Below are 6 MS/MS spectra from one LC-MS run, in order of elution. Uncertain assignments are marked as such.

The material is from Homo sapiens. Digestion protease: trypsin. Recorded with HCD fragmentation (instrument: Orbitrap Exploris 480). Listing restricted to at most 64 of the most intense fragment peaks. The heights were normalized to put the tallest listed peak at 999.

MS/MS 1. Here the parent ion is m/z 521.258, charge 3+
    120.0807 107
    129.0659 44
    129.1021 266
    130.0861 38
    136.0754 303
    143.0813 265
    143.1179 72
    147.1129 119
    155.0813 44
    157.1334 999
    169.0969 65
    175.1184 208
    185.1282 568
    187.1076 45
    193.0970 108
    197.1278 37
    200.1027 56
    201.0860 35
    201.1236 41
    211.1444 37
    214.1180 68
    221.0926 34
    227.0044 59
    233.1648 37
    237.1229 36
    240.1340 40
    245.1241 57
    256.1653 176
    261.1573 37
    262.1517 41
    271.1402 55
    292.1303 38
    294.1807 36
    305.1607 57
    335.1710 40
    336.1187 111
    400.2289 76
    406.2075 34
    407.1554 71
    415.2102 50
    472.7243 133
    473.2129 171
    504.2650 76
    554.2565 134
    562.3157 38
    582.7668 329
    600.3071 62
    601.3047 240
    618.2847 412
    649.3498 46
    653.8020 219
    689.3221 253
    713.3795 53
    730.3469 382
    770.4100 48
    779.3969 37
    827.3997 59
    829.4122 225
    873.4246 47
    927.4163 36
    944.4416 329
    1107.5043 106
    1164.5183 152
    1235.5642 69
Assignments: {"175.1184": "y1+", "262.1517": "y2+", "473.2129": "y4+", "601.3047": "y5+", "730.3469": "y6+", "829.4122": "y7+", "415.2102": "y7++", "944.4416": "y8+", "472.7243": "y8++", "1107.5043": "y9+", "554.2565": "y9++", "1164.5183": "y10+", "582.7668": "y10++", "1235.5642": "y11+", "618.2847": "y11++", "653.8020": "y12++", "689.3221": "y13++", "185.1282": "b2+", "256.1653": "b3+", "245.1241": "y2-NH3+", "406.2075": "y7-H2O++", "927.4163": "y8-NH3+", "600.3071": "b7-H2O+", "157.1334": "a2+", "129.0659": "internal AG", "143.0813": "internal AA", "193.0970": "internal GY-CO", "200.1027": "internal AAG", "214.1180": "internal AAA", "221.0926": "internal GY", "271.1402": "internal AAAG", "292.1303": "internal AGY", "336.1187": "internal GYD", "407.1554": "internal AGYD", "136.0754": "Y immonium"}
Peptide: ALAAAGYDVEKNN(-nh3)SR
Estimated probability: 35%
Next best: ALAAAGYDVEKN(-nh3)NSR (35%); something else (30%)
The doubt is over which residue is modified.
Measured neutral mass: 1560.752 Da

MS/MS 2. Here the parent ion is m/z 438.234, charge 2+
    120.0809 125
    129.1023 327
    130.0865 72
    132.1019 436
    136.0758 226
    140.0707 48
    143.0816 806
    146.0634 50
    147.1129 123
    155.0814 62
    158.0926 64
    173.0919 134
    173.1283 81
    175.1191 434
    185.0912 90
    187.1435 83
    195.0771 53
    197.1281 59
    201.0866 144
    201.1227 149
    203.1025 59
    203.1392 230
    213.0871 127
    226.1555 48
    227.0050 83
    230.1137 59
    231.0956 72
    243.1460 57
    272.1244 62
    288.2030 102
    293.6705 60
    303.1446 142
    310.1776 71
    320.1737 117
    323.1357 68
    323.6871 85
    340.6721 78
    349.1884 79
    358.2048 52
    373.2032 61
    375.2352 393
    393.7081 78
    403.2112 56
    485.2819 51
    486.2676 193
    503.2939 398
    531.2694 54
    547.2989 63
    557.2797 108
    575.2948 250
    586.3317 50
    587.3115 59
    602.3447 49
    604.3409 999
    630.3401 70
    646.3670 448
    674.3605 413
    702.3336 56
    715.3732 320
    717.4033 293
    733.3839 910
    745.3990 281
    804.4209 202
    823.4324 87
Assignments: {"175.1191": "y1+", "288.2030": "y2+", "375.2352": "y3+", "503.2939": "y4+", "604.3409": "y5+", "733.3839": "y6+", "804.4209": "y7+", "143.0816": "b2+", "272.1244": "b3+", "158.0926": "y1-NH3+", "358.2048": "y3-NH3+", "485.2819": "y4-H2O+", "486.2676": "y4-NH3+", "243.1460": "y4-H2O++", "586.3317": "y5-H2O+", "587.3115": "y5-NH3+", "293.6705": "y5-H2O++", "715.3732": "y6-H2O+", "393.7081": "y7-H2O++", "173.0919": "internal AE-CO", "173.1283": "internal SL-CO", "201.0866": "internal AE", "201.1227": "internal SL", "203.1025": "internal ET-CO", "213.0871": "internal ET-H2O", "230.1137": "internal TQ", "231.0956": "internal ET"}
Peptide: AAETQSLR
Estimated probability: 99%
Next best: none
PTMs: none
Formula: C35H62N12O14
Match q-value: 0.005
Organism: Homo sapiens
Measured neutral mass: 874.453 Da
Residues whose order the peaks leave open: none

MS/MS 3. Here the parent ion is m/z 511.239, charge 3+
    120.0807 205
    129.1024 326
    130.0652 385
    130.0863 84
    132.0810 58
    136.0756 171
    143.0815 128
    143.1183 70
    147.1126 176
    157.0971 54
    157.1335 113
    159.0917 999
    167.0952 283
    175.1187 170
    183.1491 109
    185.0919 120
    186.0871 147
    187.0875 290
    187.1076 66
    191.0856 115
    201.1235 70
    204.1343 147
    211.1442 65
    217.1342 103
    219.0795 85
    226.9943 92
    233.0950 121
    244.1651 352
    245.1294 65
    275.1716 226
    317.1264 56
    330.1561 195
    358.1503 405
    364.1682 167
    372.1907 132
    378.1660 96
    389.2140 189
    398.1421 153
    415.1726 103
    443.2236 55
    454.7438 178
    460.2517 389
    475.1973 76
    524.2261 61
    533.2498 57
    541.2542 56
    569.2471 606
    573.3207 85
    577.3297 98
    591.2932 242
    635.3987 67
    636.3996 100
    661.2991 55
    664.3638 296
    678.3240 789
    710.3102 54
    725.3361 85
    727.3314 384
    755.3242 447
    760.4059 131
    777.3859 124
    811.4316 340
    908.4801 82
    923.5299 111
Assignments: {"147.1126": "y1+", "204.1343": "y2+", "275.1716": "y3+", "389.2140": "y4+", "460.2517": "y5+", "591.2932": "y6+", "678.3240": "y7+", "777.3859": "y8+", "358.1503": "b2+", "415.1726": "b3+", "569.2471": "b5+", "755.3242": "b6+", "378.1660": "b6++", "129.1024": "y1-H2O+", "130.0863": "y1-NH3+", "187.1076": "y2-NH3+", "372.1907": "y4-NH3+", "443.2236": "y5-NH3+", "661.2991": "y7-NH3+", "167.0952": "a1+", "330.1561": "a2+", "541.2542": "a5+", "727.3314": "a6+", "186.0871": "internal AN", "191.0856": "internal SM-CO", "219.0795": "internal SM", "317.1264": "internal MAN", "136.0756": "Y immonium", "159.0917": "W immonium"}
Peptide: (cam)-HYGPGWVSMANAGK
Estimated probability: 20%
Next best: H(cam)YGPGWVSMANAGK (20%); something else (60%)
The doubt is over which residue is modified.
Measured neutral mass: 1530.695 Da

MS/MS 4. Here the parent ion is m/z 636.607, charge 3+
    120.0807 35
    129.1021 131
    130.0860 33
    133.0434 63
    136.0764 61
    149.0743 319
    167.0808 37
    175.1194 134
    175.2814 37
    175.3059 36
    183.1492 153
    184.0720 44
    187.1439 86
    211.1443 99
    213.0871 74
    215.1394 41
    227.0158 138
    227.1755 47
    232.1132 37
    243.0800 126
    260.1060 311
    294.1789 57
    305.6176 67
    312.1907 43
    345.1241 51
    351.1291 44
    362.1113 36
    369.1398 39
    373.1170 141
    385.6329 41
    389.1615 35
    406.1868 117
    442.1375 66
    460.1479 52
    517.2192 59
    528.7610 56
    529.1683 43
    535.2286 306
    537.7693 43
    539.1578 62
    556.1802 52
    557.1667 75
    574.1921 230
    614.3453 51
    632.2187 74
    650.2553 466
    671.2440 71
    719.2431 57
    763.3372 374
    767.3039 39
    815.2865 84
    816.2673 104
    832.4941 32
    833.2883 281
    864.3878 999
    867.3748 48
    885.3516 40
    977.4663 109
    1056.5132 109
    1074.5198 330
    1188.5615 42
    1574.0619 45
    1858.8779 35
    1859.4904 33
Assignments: {"175.1194": "y1+", "406.1868": "y3+", "535.2286": "y4+", "650.2553": "y5+", "763.3372": "y6+", "864.3878": "y7+", "977.4663": "y8+", "1074.5198": "y9+", "537.7693": "y9++", "1188.5615": "y10+", "260.1060": "b2+", "632.2187": "b5+", "719.2431": "b6+", "833.2883": "b7+", "389.1615": "y3-NH3+", "517.2192": "y4-H2O+", "1056.5132": "y9-H2O+", "528.7610": "y9-H2O++", "767.3039": "y13-NH3++", "243.0800": "b2-NH3+", "815.2865": "b7-H2O+", "816.2673": "b7-NH3+", "232.1132": "a2+", "183.1492": "internal PL-CO", "187.1439": "internal LT-CO", "211.1443": "internal PL", "213.0871": "internal PD", "215.1394": "internal LT", "294.1789": "internal PLT-H2O", "312.1907": "internal PLT", "362.1113": "internal C(cam)SN", "373.1170": "internal PDC(cam)", "460.1479": "internal PDC(cam)S", "574.1921": "internal PDC(cam)SN", "671.2440": "internal PDC(cam)SNP", "133.0434": "C(cam) immonium"}
Peptide: MQPDC(cam)SNPLTLDEC(cam)AR as its M+1 isotope
Estimated probability: 99%
Next best: none
PTMs: carbamidomethylation on C5 and carbamidomethylation on C14
Formula: C75H123N23O29S3
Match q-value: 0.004
Organism: Homo sapiens
Measured neutral mass: 1906.799 Da (M+1 peak)
Residues whose order the peaks leave open: M1-Q2, P3-C5, C14-A15

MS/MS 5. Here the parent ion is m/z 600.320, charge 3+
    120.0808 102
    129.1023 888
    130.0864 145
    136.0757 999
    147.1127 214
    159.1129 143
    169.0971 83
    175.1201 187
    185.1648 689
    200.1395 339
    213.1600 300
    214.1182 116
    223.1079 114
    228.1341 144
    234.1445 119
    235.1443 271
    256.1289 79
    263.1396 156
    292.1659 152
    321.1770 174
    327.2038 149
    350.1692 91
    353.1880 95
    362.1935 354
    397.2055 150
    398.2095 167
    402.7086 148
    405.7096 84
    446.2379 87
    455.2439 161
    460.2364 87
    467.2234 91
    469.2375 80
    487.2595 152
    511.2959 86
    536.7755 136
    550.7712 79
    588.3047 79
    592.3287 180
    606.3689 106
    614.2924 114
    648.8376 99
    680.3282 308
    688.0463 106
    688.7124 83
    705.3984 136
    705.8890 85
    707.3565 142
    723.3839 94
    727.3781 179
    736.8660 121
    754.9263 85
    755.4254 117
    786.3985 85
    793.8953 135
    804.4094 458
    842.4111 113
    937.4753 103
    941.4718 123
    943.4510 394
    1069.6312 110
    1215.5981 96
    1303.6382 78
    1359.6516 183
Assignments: {"175.1201": "y1+", "467.2234": "y3+", "614.2924": "y4+", "727.3781": "y5+", "842.4111": "y6+", "943.4510": "y7+", "1215.5981": "y9+", "1359.6516": "y11+", "680.3282": "y11++", "736.8660": "y12++", "793.8953": "y13++", "213.1600": "b2+", "327.2038": "b3+", "536.7755": "b10++", "804.4094": "b14-NH3++", "185.1648": "a2+", "200.1395": "internal NL-CO", "214.1182": "internal VN", "228.1341": "internal NL", "120.0808": "F immonium", "136.0757": "Y immonium"}
Peptide: IVNLGSSK(cam)TDLFYER
Estimated probability: 40%
Next best: something else (60%)
Measured neutral mass: 1797.938 Da

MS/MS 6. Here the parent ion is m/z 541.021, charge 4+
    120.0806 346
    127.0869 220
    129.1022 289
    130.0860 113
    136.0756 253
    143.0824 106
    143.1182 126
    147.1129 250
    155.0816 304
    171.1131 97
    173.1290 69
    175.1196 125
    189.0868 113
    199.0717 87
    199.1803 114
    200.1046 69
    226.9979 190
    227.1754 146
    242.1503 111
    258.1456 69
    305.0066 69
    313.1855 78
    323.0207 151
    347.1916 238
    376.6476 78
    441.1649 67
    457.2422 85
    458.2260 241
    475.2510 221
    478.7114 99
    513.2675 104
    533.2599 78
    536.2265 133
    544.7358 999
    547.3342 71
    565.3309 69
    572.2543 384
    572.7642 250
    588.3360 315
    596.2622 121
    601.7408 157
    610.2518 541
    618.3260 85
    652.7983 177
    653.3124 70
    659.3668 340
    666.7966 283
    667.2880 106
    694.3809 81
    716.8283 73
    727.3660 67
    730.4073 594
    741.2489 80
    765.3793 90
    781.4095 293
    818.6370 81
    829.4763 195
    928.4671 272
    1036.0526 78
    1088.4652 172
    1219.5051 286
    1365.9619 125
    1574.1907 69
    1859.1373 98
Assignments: {"147.1129": "y1+", "347.1916": "y3+", "475.2510": "y4+", "588.3360": "y5+", "659.3668": "y6+", "730.4073": "y7+", "829.4763": "y8+", "189.0868": "b2+", "1088.4652": "b9+", "544.7358": "b9++", "1219.5051": "b10+", "610.2518": "b10++", "666.7966": "b11++", "129.1022": "y1-H2O+", "130.0860": "y1-NH3+", "258.1456": "y2-H2O+", "457.2422": "y4-H2O+", "458.2260": "y4-NH3+", "478.7114": "b8-NH3++", "536.2265": "b9-NH3++", "601.7408": "b10-NH3++", "143.0824": "internal AA", "143.1182": "internal VA-CO", "171.1131": "internal VA", "200.1046": "internal QA", "242.1503": "internal IQ", "313.1855": "internal AIQ", "136.0756": "Y immonium"}
Peptide: STDHPK(cam)YSDMIVAAIQAEK
Estimated probability: 50%
Next best: STDH(cam)PKYSDMIVAAIQAEK (5%); STDHPKYSD(cam)MIVAAIQAEK (5%); something else (40%)
The doubt is over which residue is modified.
Measured neutral mass: 2160.055 Da